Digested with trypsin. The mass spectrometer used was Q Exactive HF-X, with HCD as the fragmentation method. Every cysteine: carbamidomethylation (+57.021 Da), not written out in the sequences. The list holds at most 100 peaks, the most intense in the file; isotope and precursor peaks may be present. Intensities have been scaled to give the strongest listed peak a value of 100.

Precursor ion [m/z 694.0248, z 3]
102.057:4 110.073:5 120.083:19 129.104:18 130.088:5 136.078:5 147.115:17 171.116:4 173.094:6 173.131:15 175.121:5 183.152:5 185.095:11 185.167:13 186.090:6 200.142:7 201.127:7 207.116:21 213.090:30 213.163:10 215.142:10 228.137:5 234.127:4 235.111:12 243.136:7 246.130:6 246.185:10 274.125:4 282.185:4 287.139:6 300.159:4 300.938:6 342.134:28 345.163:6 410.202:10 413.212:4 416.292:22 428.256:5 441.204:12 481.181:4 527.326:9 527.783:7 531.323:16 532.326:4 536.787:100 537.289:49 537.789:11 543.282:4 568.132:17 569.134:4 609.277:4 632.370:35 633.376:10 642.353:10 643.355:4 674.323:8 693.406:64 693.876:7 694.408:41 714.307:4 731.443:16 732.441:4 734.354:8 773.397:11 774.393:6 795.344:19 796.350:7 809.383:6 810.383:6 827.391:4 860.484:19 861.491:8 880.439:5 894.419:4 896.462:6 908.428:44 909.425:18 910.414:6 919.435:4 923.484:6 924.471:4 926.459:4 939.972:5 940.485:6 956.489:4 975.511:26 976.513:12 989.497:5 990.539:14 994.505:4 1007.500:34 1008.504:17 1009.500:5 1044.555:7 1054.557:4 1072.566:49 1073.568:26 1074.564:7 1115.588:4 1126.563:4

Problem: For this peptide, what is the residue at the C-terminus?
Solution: K = lysine.

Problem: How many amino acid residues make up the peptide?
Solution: 19 amino acid residues.

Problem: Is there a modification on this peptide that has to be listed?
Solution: Yes. Modification entry: oxidation on M3 and deamidation on N15.

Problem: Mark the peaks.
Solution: 102.057 [immonium E], 129.104 [y1-H2O], 130.088 [y1-NH3], 136.078 [immonium Y], 147.115 [y1], 207.116 [a2], 235.111 [b2], 246.185 [y2], 342.134 [int PDE], 416.292 [y4], 441.204 [int VPDE], 527.783 [y10-H2O++], 531.323 [y5], 532.326 [y5 iso1], 536.787 [y10++], 537.289 [y10++ iso1], 537.789 [y10++ iso2], 632.370 [y6], 633.376 [y6 iso1], 731.443 [y7], 732.441 [y7 iso1], 860.484 [y8], 861.491 [y8 iso1], 923.484 [y17++], 975.511 [y9], 976.513 [y9 iso1], 1054.557 [y10-H2O], 1072.566 [y10], 1073.568 [y10 iso1], 1074.564 [y10 iso2]

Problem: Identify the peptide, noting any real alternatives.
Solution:
* AYM(ox)DKGNLVPDEVTN(deam)GIVK (99%)

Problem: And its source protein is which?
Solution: Adenylate kinase (adk, A0AAW9JXV1, Carnobacterium maltaromaticum), residues 51 to 69.

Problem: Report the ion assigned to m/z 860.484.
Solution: m/z 860.484 is due to y8, that is, the last 8 residues (EVTNGIVK), charge 1+.

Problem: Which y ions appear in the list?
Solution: y1, y2, y4, y5, y6, y7, y8, y9, y10 and y17.

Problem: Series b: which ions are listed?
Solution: b2.